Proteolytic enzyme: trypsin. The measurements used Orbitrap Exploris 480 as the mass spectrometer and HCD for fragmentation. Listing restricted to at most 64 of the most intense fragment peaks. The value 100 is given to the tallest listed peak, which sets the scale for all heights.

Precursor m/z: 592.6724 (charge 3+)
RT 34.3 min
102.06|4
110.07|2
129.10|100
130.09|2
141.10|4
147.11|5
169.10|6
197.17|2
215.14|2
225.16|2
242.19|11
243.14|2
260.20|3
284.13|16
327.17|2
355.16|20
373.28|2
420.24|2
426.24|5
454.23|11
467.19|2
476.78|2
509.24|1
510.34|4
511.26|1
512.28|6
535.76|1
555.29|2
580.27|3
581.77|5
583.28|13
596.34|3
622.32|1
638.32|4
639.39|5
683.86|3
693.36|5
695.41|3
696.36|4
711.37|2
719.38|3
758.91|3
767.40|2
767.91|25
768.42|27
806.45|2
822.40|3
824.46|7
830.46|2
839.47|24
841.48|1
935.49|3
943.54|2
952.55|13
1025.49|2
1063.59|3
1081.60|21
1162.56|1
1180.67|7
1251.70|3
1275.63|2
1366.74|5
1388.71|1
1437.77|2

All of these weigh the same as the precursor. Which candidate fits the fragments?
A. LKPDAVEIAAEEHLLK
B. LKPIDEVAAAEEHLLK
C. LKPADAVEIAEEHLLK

Select C (LKPADAVEIAEEHLLK). The b and y ions that match come to 14 for A, 13 for B and 22 for C.

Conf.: firm, 99%
Ion assignments:
y(1)-H2O: 129.10
y(14)++ M+1: 768.42
y(14)++: 767.91
y(7): 839.47
y(9): 1081.60
int. PADA: 355.16
int. PAD: 284.13
y(8): 952.55
int. PADAVE: 583.28
b(2): 242.19
int. PADAV: 454.23
y(10): 1180.67
b(8): 824.46
y(14)+++: 512.28
int. PA: 169.10
y(1): 147.11
y(12): 1366.74
y(5): 639.39
b(13)-H2O++: 693.36
y(4): 510.34
int. PA-CO: 141.10
imm(E): 102.06
y(2): 260.20
b(6): 596.34
y(11): 1251.70
y(12)++: 683.86
b(7): 695.41
b(14)++: 758.91
y(9)-H2O: 1063.59
y(13)++: 719.38
y(3): 373.28
y(13): 1437.77
y(7)++: 420.24
int. EI-CO: 215.14
b(2)-NH3: 225.16
imm(H): 110.07
int. EI: 243.14
y(8)++: 476.78
int. AEEH: 467.19
y(1)-NH3: 130.09
b(8)-H2O: 806.45
int. EEHL: 509.24